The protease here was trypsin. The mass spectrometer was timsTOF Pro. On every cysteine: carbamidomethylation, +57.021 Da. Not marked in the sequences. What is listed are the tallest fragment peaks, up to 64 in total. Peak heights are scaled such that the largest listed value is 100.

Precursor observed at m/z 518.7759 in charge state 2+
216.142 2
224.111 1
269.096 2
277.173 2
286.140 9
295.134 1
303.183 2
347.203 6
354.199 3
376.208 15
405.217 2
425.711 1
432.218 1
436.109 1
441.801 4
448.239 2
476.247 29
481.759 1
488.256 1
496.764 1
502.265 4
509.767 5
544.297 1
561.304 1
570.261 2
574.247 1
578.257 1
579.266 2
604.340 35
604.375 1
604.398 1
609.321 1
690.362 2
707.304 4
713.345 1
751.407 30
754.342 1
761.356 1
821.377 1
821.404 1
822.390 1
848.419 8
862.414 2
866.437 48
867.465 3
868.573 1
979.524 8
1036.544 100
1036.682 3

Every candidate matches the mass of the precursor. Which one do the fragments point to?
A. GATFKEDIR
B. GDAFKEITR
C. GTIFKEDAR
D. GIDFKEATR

D. Matched b and y ions stand at 2 for A, 2 for B, 2 for C and 9 for D.

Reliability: near certain
Matched peaks:
347.203: y_3 +ATR
476.247: y_4 +E
604.340: y_5 +K
751.407: y_6 +F
376.208: y_6²⁺
866.437: y_7 +D
979.524: y_8 +I
286.140: b_3 +GID
561.304: b_5 +FK
848.419: y_7-H2O
509.767: precursor-H2O²⁺
1036.544: precursor